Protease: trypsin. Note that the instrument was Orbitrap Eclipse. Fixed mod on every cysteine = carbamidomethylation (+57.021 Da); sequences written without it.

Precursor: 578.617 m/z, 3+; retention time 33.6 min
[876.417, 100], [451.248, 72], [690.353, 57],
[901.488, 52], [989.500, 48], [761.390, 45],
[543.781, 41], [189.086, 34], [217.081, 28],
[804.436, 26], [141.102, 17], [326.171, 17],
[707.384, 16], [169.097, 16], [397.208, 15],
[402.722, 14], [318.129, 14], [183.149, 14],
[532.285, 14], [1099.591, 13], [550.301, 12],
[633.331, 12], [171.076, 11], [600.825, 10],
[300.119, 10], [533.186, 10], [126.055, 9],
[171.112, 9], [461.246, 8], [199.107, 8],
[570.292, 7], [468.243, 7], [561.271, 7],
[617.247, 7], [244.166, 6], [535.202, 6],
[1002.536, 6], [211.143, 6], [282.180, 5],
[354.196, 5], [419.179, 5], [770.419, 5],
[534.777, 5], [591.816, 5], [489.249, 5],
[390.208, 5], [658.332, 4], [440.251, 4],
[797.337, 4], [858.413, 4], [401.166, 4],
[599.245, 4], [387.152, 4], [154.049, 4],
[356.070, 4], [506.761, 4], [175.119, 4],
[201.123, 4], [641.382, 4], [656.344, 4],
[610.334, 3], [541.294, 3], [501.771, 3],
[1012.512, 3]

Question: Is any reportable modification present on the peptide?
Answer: No.

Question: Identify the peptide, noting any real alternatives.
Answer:
- SETSETPTPPPHQTPK - 0.99

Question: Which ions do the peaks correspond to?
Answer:
* 171.112 = int TP-CO
* 189.086 = a2
* 199.107 = int TP
* 217.081 = b2
* 244.166 = y2
* 300.119 = b3-H2O
* 318.129 = b3
* 354.196 = y6^2
* 387.152 = b4-H2O
* 402.722 = y7^2
* 419.179 = int TSET
* 451.248 = y8^2
* 501.771 = y9^2
* 541.294 = y10-H2O^2
* 550.301 = y10^2
* 591.816 = y11-H2O^2
* 600.825 = y11^2
* 610.334 = y5
* 617.247 = b6-H2O
* 656.344 = y12-H2O^2
* 658.332 = int PPPHQT
* 690.353 = y6-NH3
* 707.384 = y6
* 804.436 = y7
* 901.488 = y8
* 1002.536 = y9
* 1099.591 = y10
Likely interfering peptide: APIDAGTAASQR (2+, m/z 579.30): b2 169.097, y1 175.119, b3 282.180, y3 390.208, b4 397.208, y4 461.246, b5 468.243, y5 532.285, y6 633.331, y8 761.390, y9 876.417, y10 989.500